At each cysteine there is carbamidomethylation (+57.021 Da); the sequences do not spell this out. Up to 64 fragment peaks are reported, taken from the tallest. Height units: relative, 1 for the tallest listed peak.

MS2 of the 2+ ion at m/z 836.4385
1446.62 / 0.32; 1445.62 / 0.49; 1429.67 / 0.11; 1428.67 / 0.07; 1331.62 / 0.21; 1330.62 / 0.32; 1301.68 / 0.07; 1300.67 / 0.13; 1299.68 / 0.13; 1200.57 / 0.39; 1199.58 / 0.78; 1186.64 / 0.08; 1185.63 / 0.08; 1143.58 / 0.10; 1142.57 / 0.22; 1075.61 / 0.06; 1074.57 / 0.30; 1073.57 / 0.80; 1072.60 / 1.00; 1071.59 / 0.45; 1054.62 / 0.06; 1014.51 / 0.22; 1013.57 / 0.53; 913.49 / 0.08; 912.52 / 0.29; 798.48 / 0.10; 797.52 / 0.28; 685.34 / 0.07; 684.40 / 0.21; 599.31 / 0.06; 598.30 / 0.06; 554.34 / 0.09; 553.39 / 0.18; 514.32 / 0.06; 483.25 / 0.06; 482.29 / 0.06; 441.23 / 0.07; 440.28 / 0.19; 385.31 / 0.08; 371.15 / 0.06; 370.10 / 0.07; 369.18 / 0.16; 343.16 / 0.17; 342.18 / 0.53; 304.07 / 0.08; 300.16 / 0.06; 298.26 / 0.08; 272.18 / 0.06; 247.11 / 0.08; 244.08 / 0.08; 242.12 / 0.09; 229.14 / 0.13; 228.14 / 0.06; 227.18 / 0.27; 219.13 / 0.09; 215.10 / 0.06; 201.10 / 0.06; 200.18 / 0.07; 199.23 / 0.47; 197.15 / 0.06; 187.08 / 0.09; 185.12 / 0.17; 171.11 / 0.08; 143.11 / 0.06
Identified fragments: 185.12 = y_1; 199.23 = a_2; 227.18 = b_2; 298.26 = y_2; 342.18 = b_3; 369.18 = y_3; 440.28 = y_4; 441.23 = y_4 iso1; 553.39 = y_5; 554.34 = y_5 iso1; 684.40 = y_6; 685.34 = y_6 iso1; 797.52 = y_7; 798.48 = y_7 iso1; 912.52 = y_8; 913.49 = y_8 iso1; 1013.57 = y_9; 1014.51 = y_9 iso1; 1142.57 = y_10; 1143.58 = y_10 iso1; 1199.58 = y_11; 1200.57 = y_11 iso1; 1330.62 = y_12; 1331.62 = y_12 iso1; 1428.67 = y_13-NH3; 1445.62 = y_13; 1446.62 = y_13 iso1
Sequence: LLDMGETDLMLAALR(+10.01)
Confidence: very strong
Elemental formula: C65[13C]6H124N14[15N]4O23S2; Calculated monoisotopic mass: 1670.8611 Da; Precursor error: +0.8 ppm; Intensity explained: 57%; Cleavages seen: 13 of 14; Protein: Protein unc-45 homolog A (UNC45A, Q9H3U1); Position in protein: 203-217; Organism: Homo sapiens; Order not fixed by the main ion series: none

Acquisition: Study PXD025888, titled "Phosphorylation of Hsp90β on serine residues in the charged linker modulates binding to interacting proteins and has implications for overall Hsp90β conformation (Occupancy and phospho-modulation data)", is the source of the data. Material from Homo sapiens was analysed. The measurements were made on Orbitrap Fusion. Fragment masses are of low resolution, good to about 0.5 m/z.